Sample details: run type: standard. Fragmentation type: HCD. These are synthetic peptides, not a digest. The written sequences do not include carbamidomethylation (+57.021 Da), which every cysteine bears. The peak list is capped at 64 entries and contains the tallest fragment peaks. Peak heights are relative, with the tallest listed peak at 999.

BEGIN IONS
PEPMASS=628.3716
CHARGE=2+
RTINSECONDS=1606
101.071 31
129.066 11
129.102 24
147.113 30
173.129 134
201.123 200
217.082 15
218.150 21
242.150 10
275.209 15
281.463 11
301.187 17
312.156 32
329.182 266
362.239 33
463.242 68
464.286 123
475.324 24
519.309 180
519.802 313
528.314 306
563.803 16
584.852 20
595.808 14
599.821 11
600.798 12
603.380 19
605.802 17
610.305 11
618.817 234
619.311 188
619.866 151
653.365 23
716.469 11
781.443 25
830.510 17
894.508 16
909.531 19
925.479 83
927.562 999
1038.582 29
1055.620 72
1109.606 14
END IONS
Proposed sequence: SLQPNLQLSKK
Match confidence: 99%
Also possible: none found
Elemental formula: C55H98N16O17; Calculated monoisotopic mass: 1254.7296 Da; Backbone bonds with an ion: 10 of 10; Order taken from the database: none
Fragment annotation:
ion	m/z
y1	147.11
y2	275.21
y3	362.24
y4	475.32
y5	603.38
y6	716.47
y7	830.51
y8	927.56
y8^2	464.29
y9	1055.62
y9^2	528.31
y10^2	584.85
b2	201.12
b3	329.18
b6	653.37
b8	894.51
y1-H2O	129.10
y9-H2O^2	519.31
y9-NH3^2	519.80
b3-NH3	312.16
a2	173.13
a3	301.19
precursor-NH3^2	619.87
int LQ	242.15
Q immonium	101.07